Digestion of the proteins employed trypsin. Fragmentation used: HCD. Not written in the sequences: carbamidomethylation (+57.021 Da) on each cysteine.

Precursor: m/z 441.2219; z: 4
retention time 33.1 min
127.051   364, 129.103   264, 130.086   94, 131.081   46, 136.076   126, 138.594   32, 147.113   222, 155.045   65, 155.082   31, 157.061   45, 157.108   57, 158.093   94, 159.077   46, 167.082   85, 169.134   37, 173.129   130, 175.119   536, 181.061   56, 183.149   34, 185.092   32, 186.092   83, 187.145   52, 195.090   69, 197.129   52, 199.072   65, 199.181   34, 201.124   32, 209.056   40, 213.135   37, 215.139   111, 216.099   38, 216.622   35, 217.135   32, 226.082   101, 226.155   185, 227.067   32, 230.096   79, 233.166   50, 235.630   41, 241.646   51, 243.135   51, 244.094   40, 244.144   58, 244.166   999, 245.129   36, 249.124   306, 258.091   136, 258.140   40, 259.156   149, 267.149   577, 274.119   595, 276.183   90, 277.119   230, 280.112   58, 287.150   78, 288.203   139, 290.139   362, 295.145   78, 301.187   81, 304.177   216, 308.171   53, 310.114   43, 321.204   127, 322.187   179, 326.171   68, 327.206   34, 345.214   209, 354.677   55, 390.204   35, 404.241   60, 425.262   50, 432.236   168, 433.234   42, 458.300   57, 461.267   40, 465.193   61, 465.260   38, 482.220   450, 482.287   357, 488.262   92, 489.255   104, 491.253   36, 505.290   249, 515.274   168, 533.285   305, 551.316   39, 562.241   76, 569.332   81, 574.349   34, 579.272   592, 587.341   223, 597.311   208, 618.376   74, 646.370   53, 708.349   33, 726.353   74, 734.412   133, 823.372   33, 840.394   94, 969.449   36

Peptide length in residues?
It has 14 residues.

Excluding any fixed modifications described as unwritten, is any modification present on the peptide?
Yep: deamidation on N10.

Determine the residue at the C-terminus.
Residue: arginine (R).

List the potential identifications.
RFQTLFENEN(deam)GHIR - almost certain

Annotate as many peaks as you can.
mz,ion
157.108,y1-H2O
158.093,y1-NH3
175.119,y1
213.135,y3²⁺
216.622,b3²⁺
241.646,y4²⁺
258.140,b4-H2O²⁺
276.183,a2
287.150,b2-NH3
288.203,y2
304.177,b2
308.171,int. GHI
310.114,int. N(deam)GH
354.677,y6-H2O²⁺
390.204,int. LFE
404.241,a3
425.262,y3
432.236,b3
465.260,y4-NH3
482.287,y4
491.253,int. TLFE
505.290,a4
515.274,b4-H2O
533.285,b4
597.311,y5
618.376,a5
646.370,b5
708.349,y6-H2O
726.353,y6
823.372,y7-NH3
840.394,y7
969.449,y8